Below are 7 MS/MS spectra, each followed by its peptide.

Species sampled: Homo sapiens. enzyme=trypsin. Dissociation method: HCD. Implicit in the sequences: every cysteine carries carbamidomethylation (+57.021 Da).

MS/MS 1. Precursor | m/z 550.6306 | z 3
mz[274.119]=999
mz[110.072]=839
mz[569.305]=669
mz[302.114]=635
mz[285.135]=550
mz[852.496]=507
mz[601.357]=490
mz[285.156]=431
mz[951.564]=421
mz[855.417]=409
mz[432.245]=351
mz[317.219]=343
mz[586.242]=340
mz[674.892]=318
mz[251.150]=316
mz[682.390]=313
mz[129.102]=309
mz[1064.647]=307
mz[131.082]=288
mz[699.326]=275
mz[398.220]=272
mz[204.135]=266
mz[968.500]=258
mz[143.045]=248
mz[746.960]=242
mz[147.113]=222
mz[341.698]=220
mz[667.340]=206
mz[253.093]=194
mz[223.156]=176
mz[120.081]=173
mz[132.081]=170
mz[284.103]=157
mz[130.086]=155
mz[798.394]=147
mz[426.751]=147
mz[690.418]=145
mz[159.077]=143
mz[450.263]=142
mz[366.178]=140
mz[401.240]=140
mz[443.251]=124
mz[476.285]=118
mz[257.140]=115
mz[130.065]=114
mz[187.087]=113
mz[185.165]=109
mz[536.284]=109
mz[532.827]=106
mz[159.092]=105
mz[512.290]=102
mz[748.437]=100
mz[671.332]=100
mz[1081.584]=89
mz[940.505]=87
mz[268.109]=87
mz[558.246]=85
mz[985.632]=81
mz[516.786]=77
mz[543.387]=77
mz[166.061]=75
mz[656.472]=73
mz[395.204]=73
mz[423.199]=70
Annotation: 147.113: y_1+, 204.135: y_2+, 317.219: y_3+, 432.245: y_4+, 569.305: y_5+, 285.156: y_5++, 682.390: y_6+, 341.698: y_6++, 852.496: y_8+, 426.751: y_8++, 951.564: y_9+, 476.285: y_9++, 1064.647: y_10+, 532.827: y_10++, 601.357: y_11++, 401.240: y_11+++, 674.892: y_12++, 450.263: y_12+++, 512.290: y_13+++, 302.114: b_2+, 586.242: b_4+, 699.326: b_5+, 798.394: b_6+, 855.417: b_7+, 968.500: b_8+, 1081.584: b_9+, 667.340: b_11++, 129.102: y_1-H2O+, 130.086: y_1-NH3+, 284.103: b_2-H2O+, 274.119: a_2+, 558.246: a_4+, 671.332: a_5+, 940.505: a_8+, 223.156: int(HL-CO), 251.150: int(HL), 253.093: int(HD), 257.140: int(FH-CO), 285.135: int(FH), 366.178: int(LHD), 398.220: int(FHL), 423.199: int(HDLG), 110.072: immonium H, 120.081: immonium F, 159.092: immonium W
Proposed peptide: DWFHLVGLLHDLGK
Estimated confidence: 99%
Other contenders: none found
Chemical formula: C79H116N20O19
Monoisotopic mass: 1648.8726 Da
Matched intensity: 84%
Bonds covered: 13 of 13
Species: Homo sapiens
Measured neutral mass: 1648.870 Da
Residues whose order the peaks leave open: none

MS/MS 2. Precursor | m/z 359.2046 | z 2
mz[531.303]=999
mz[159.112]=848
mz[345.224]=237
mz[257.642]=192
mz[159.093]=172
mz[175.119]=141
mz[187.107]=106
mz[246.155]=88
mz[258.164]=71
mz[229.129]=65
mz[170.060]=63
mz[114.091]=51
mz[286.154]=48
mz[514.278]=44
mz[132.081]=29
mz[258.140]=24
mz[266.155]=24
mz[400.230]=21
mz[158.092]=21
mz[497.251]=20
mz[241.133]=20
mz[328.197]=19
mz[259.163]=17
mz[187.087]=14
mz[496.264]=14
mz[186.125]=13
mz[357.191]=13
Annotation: 175.119: y_1+, 246.155: y_2+, 345.224: y_3+, 531.303: y_4+, 266.155: y_4++, 187.107: b_2+, 158.092: y_1-NH3+, 229.129: y_2-NH3+, 328.197: y_3-NH3+, 514.278: y_4-NH3+, 257.642: y_4-NH3++, 159.112: a_2+, 286.154: int(VW), 357.191: int(WVA), 159.093: immonium W
Proposed peptide: SVWVAR
Estimated confidence: 95%
Other contenders: none found
Chemical formula: C33H52N10O8
Monoisotopic mass: 716.3970 Da
Matched intensity: 89%
Bonds covered: 4 of 5
Measured neutral mass: 716.395 Da
Residues whose order the peaks leave open: S1-V2

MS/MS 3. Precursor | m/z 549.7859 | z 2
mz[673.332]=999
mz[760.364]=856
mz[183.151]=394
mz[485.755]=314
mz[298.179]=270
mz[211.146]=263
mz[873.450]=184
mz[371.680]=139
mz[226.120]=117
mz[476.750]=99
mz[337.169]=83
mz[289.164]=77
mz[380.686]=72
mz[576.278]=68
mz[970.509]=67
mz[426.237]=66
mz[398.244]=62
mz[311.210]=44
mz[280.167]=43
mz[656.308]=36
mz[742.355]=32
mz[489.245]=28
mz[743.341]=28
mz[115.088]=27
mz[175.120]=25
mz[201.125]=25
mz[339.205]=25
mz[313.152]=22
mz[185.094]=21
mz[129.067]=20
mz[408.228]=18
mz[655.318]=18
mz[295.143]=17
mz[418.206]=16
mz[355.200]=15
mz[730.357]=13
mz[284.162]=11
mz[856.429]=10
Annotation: 175.120: y_1+, 289.164: y_2+, 418.206: y_3+, 489.245: y_4+, 576.278: y_5+, 673.332: y_6+, 337.169: y_6++, 760.364: y_7+, 380.686: y_7++, 873.450: y_8+, 970.509: y_9+, 485.755: y_9++, 129.067: b_2+, 226.120: b_3+, 339.205: b_4+, 426.237: b_5+, 655.318: y_6-H2O+, 656.308: y_6-NH3+, 742.355: y_7-H2O+, 743.341: y_7-NH3+, 371.680: y_7-H2O++, 856.429: y_8-NH3+, 476.750: y_9-H2O++, 408.228: b_5-H2O+, 311.210: a_4+, 398.244: a_5+, 183.151: int(PL-CO), 185.094: int(SP), 201.125: int(LS), 211.146: int(PL), 280.167: int(PLS-H2O), 298.179: int(PLS)
Proposed peptide: GAPLSPSAENR
Estimated confidence: 99%
Other contenders: none found
Chemical formula: C45H75N15O17
Monoisotopic mass: 1097.5465 Da
Matched intensity: 98%
Bonds covered: 9 of 10
Species: Homo sapiens
Measured neutral mass: 1097.557 Da
Residues whose order the peaks leave open: G1-A2

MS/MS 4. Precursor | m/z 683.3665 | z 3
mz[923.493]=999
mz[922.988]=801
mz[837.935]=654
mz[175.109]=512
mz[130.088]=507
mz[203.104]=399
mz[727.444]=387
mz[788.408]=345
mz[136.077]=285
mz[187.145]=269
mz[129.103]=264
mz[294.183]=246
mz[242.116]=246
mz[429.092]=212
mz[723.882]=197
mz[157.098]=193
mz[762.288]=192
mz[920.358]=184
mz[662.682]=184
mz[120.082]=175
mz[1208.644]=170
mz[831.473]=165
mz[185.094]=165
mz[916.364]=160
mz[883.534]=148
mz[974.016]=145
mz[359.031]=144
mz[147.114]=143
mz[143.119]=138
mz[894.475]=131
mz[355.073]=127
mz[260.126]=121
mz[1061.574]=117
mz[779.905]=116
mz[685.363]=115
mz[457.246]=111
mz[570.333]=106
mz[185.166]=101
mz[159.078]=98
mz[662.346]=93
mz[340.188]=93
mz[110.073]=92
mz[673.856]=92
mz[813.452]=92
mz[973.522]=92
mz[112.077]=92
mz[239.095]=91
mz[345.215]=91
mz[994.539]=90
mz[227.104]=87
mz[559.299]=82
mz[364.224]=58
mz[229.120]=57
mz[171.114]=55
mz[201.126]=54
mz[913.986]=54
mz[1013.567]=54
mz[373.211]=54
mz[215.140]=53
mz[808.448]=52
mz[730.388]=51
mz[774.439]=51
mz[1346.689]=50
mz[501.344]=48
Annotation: 147.114: y_1+, 294.183: y_2+, 457.246: y_3+, 570.333: y_4+, 685.363: y_5+, 813.452: y_6+, 1061.574: y_8+, 1208.644: y_9+, 723.882: y_11++, 788.408: y_12++, 837.935: y_13++, 894.475: y_14++, 922.988: y_15++, 973.522: y_16++, 203.104: b_2+, 260.126: b_3+, 373.211: b_4+, 129.103: y_1-H2O+, 130.088: y_1-NH3+, 913.986: y_15-H2O++, 185.094: b_2-H2O+, 242.116: b_3-H2O+, 175.109: a_2+, 345.215: a_4+, 143.119: int(GI-CO), 159.078: int(TG), 171.114: int(GI), 201.126: int(VE-CO), 229.120: int(VE), 110.073: immonium H, 120.082: immonium F, 136.077: immonium Y, 923.493: y_15++ iso1, 974.016: y_16++ iso1
Proposed peptide: TTGIVETHFTFKDLYFK selected as M+1
Estimated confidence: 90%
Other contenders: none found
Chemical formula: C98H143N21O27
Monoisotopic mass: 2046.0462 Da
Matched intensity: 68%
Bonds covered: 14 of 16
Measured neutral mass: 2047.078 Da (M+1 peak)
Residues whose order the peaks leave open: T7-H8, T10-F11
Probably co-isolated: DYHNTSMALEGVPELLQK (3+), giving 501.344: y_4+, 727.444: y_6+, 883.534: y_8+, 920.358: b_8+

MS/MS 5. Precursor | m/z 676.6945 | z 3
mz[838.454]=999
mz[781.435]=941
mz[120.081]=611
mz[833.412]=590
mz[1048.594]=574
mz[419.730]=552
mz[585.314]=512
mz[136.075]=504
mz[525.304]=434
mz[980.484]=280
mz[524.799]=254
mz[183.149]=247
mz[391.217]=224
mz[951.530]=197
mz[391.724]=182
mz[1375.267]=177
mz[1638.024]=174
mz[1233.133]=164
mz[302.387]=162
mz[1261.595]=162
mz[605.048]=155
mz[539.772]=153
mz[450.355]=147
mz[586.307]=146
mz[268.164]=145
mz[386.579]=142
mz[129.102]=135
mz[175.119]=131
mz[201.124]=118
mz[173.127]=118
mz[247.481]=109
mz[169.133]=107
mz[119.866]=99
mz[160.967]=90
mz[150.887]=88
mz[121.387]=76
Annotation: 175.119: y_1+, 585.314: y_5+, 781.435: y_7+, 391.217: y_7++, 838.454: y_8+, 419.730: y_8++, 951.530: y_9+, 1048.594: y_10+, 524.799: y_10++, 833.412: b_8+, 980.484: b_9+, 173.127: int(VT-CO), 201.124: int(VT), 268.164: int(PLG), 120.081: immonium F, 136.075: immonium Y
Proposed peptide: GYGKVQAEFPLGPVTTAHR
Estimated confidence: 90%
Other contenders: none found
Chemical formula: C92H142N26O26
Monoisotopic mass: 2027.0589 Da
Matched intensity: 68%
Bonds covered: 7 of 18
Species: Homo sapiens
Measured neutral mass: 2027.062 Da
Residues whose order the peaks leave open: G1-E8, P13-V14, T15-H18

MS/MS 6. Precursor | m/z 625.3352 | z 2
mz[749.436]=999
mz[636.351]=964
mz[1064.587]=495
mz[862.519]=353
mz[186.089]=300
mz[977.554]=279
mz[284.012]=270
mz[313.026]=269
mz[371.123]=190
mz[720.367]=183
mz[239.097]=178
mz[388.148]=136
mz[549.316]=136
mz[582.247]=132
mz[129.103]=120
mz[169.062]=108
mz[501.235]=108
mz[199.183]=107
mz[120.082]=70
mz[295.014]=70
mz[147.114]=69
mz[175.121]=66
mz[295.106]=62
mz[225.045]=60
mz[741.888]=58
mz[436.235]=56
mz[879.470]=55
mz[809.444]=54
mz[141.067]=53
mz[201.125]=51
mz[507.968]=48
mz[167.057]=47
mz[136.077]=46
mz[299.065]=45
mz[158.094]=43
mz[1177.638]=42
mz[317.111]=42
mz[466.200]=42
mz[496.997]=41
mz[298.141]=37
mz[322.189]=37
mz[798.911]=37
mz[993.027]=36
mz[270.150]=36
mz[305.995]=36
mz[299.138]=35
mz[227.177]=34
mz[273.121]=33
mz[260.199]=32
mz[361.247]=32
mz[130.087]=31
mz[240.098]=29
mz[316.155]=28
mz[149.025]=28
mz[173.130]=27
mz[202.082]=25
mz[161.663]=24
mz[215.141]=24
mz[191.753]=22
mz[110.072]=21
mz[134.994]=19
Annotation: 175.121: y_1+, 322.189: y_2+, 436.235: y_3+, 549.316: y_4+, 636.351: y_5+, 749.436: y_6+, 862.519: y_7+, 977.554: y_8+, 1064.587: y_9+, 186.089: b_2+, 273.121: b_3+, 388.148: b_4+, 501.235: b_5+, 169.062: b_2-NH3+, 371.123: b_4-NH3+, 158.094: a_2+, 173.130: int(IS-CO), 199.183: int(II-CO), 201.125: int(IS), 202.082: int(NS), 227.177: int(II), 298.141: int(SDI-H2O), 316.155: int(SDI), 317.111: int(NSD), 120.082: immonium F
Proposed peptide: ANSDIISLNFR
Estimated confidence: 99%
Other contenders: none found
Chemical formula: C54H88N16O18
Monoisotopic mass: 1248.6463 Da
Matched intensity: 66%
Bonds covered: 9 of 10
Species: Homo sapiens
Measured neutral mass: 1248.656 Da
Residues whose order the peaks leave open: A1-N2

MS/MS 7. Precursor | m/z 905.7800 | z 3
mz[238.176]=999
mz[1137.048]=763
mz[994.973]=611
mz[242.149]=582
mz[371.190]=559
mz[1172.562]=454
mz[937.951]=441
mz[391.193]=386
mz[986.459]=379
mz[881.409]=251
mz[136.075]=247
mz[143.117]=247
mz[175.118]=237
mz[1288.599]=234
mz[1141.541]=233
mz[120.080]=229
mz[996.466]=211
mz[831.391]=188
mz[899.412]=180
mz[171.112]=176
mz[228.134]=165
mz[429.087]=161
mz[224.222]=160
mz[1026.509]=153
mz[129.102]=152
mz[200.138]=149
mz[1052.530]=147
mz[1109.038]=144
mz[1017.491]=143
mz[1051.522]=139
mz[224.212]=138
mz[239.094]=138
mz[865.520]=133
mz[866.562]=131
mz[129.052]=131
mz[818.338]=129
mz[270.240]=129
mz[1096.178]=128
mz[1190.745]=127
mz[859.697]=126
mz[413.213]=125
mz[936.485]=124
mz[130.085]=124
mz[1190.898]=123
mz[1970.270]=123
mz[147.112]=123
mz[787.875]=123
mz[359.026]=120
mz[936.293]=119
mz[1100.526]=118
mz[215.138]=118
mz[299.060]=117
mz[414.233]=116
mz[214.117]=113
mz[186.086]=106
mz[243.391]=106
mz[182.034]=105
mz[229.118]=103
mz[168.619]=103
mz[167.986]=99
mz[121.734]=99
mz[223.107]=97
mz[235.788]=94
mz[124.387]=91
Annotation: 175.118: y_1+, 391.193: y_3+, 899.412: y_7+, 1141.541: y_9+, 1288.599: y_10+, 881.409: y_15++, 937.951: y_16++, 994.973: y_17++, 1051.522: y_18++, 1137.048: y_20++, 1172.562: y_21++, 242.149: b_3+, 371.190: b_4+, 986.459: y_17-NH3++, 936.485: b_10-NH3+, 143.117: int(GI-CO), 171.112: int(GI), 200.138: int(NI-CO), 215.138: int(IT), 228.134: int(NI), 229.118: int(EV), 120.080: immonium F
Proposed peptide: AGIEAGNINITSGEVFEIEEHISER selected as M+1
Estimated confidence: 90%
Other contenders: none found
Chemical formula: C116H184N32O43
Monoisotopic mass: 2713.3195 Da
Matched intensity: 52%
Bonds covered: 12 of 24
Species: Homo sapiens
Measured neutral mass: 2714.318 Da (M+1 peak)
Residues whose order the peaks leave open: A1-I3, G6-N7, T11-V15, E17-I18, E19-I22, S23-E24